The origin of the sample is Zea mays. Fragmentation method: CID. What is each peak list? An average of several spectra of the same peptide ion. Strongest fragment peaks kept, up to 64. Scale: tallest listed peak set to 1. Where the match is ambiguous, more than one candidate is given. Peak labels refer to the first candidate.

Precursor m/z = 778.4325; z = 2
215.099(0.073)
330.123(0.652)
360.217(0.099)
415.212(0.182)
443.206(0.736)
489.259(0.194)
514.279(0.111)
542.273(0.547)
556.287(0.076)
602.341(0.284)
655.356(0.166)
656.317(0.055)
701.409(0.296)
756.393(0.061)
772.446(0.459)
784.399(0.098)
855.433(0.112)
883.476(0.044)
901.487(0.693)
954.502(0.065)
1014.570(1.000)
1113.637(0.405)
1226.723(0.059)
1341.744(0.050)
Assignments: 360.217 y3 | 489.259 y4 | 602.341 y5 | 701.409 y6 | 772.446 y7 | 901.487 y8 | 1014.570 y9 | 1113.637 y10 | 1226.723 y11 | 1341.744 y12 | 215.099 b2 | 330.123 b3 | 443.206 b4 | 542.273 b5 | 655.356 b6 | 784.399 b7 | 855.433 b8 | 954.502 b9 | 883.476 y8-18 | 415.212 a4 | 514.279 a5 | 756.393 a7
Potential peptides:
  DVDLVIEAVIENVK (prob. 99%)
Chemical formula: C69H118N16O24
Theoretical neutral mass: 1554.8505 Da
Matched intensity: 98%
Bonds covered: 10 of 13